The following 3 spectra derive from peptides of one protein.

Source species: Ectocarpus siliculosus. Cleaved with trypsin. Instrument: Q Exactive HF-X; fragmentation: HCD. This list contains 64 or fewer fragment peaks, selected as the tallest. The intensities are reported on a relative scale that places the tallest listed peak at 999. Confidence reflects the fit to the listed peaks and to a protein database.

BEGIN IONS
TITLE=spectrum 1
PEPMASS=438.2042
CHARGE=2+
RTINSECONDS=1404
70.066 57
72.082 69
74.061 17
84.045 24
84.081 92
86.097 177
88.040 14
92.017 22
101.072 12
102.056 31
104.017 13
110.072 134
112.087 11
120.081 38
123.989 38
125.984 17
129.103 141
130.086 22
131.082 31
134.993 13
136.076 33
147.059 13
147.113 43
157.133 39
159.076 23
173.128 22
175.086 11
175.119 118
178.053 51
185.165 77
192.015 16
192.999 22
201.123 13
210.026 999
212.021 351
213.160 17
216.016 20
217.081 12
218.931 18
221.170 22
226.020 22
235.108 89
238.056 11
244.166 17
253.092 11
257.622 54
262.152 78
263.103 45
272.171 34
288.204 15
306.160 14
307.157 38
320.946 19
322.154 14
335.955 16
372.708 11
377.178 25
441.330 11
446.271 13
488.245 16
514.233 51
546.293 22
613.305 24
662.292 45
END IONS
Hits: {"DFVHDSR": 0.95}
Peak annotations:
175.119 → y1+
262.152 → y2+
377.178 → y3+
514.233 → y4+
257.622 → y4++
613.305 → y5+
307.157 → y5++
263.103 → b2+
88.040 → a1+
235.108 → a2+
72.082 → imm(V)
110.072 → imm(H)
112.087 → imm(R-NH3)
120.081 → imm(F)

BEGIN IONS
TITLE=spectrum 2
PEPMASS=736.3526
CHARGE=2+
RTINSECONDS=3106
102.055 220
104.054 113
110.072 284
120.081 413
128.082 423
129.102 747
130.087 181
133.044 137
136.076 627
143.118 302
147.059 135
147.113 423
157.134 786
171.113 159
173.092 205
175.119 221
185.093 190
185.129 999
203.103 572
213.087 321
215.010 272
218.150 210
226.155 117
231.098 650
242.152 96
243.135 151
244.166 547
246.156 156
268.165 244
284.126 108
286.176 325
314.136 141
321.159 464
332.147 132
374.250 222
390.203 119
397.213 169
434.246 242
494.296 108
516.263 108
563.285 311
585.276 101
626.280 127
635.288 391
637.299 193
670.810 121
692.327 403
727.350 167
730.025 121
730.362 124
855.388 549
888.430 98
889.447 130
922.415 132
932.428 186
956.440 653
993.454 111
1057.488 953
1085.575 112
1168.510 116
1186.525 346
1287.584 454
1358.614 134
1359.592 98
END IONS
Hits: {"LATETTYEEICAK": 0.99}
Peak annotations:
147.113 → y1+
218.150 → y2+
321.159 → y3+
434.246 → y4+
563.285 → y5+
692.327 → y6+
855.388 → y7+
956.440 → y8+
1057.488 → y9+
1186.525 → y10+
1287.584 → y11+
1358.614 → y12+
185.129 → b2+
286.176 → b3+
516.263 → b5+
129.102 → y1-H2O+
130.087 → y1-NH3+
1168.510 → y10-H2O+
635.288 → y11-H2O++
670.810 → y12-H2O++
268.165 → b3-H2O+
157.134 → a2+
727.350 → parent-H2O++
173.092 → internal AT
185.093 → internal TT-H2O
203.103 → internal TT
213.087 → internal TE-H2O
231.098 → internal TE
243.135 → internal EI
314.136 → internal TET-H2O
332.147 → internal TET
102.055 → imm(E)
136.076 → imm(Y)

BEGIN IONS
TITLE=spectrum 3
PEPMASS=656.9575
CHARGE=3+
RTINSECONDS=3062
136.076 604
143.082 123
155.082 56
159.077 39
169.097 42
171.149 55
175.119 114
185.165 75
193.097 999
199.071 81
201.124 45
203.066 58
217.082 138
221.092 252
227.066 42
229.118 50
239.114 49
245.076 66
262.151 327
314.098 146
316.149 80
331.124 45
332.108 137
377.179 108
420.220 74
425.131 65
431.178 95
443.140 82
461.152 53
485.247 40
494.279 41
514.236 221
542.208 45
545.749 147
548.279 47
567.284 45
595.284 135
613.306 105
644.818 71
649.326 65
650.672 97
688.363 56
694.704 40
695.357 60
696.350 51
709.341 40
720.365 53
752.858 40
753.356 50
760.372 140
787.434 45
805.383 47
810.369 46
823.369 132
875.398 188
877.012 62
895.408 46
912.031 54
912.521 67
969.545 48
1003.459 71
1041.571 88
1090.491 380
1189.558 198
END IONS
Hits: {"GYEDSEVVSQDFVHDSR": 0.99}
Peak annotations:
175.119 → y1+
262.151 → y2+
377.179 → y3+
514.236 → y4+
613.306 → y5+
760.372 → y6+
875.398 → y7+
1003.459 → y8+
1090.491 → y9+
545.749 → y9++
1189.558 → y10+
595.284 → y10++
644.818 → y11++
709.341 → y12++
752.858 → y13++
810.369 → y14++
221.092 → b2+
193.097 → a2+
199.071 → internal SE-H2O
201.124 → internal EV-CO
203.066 → internal DS
217.082 → internal SE
227.066 → internal ED-H2O
229.118 → internal EV
245.076 → internal ED
314.098 → internal EDS-H2O
316.149 → internal SEV
331.124 → internal SQD
332.108 → internal EDS
431.178 → internal DSEV
461.152 → internal EDSE
136.076 → imm(Y)
753.356 → y13++ 13C

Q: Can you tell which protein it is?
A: Glyceraldehyde 3-phosphate dehydrogenase alternative name: imm downregulated 12 (GAP, D7FMT2).

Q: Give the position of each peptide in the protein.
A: LATETTYEEICAK (226-238), GYEDSEVVSQDFVHDSR (252-268), DFVHDSR (262-268).

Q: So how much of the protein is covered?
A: The covered part amounts to 30 of 314 residues (10%).